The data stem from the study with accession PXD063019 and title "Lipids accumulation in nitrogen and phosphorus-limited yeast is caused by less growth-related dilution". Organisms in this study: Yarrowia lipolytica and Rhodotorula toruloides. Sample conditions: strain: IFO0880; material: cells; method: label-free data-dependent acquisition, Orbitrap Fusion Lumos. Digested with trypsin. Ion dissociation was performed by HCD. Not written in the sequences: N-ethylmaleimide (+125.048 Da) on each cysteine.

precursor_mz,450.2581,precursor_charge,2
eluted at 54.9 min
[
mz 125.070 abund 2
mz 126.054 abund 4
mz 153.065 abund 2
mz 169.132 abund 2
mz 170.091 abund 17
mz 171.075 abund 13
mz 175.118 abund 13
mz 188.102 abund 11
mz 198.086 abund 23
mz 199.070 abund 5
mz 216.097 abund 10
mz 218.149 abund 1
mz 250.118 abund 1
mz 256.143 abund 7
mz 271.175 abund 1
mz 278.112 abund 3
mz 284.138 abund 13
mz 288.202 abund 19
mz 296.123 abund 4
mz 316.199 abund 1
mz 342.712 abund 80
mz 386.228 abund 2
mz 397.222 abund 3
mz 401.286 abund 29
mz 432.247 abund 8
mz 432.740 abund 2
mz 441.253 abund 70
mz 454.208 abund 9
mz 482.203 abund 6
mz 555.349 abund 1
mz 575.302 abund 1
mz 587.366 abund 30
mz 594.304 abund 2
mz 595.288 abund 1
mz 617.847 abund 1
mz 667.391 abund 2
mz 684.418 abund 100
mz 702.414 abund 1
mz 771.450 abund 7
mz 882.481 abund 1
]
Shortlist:
* QSPWLLR (confident, 99%)
Mods: none | Formula: C42H66N12O10 | Theoretical neutral mass: 898.5025 Da | Matched intensity: 86% | Bonds covered: 6 of 6 | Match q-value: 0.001 | Observed mass: 898.502 Da | Stretches of unproven order: none
Fragment annotation: {"y1": 175.118, "y2": 288.202, "y3": 401.286, "y4": 587.366, "y5": 684.418, "y5++": 342.712, "y6": 771.450, "y6++": 386.228, "b2": 216.097, "y2-NH3": 271.175, "y5-NH3": 667.391, "b2-H2O": 198.086, "b2-NH3": 199.070, "b3-NH3": 296.123, "b4-NH3": 482.203, "b5-H2O": 594.304, "b5-NH3": 595.288, "a2": 188.102, "parent-H2O++": 441.253, "internal PW-CO": 256.143, "internal PW": 284.138, "internal PWL": 397.222}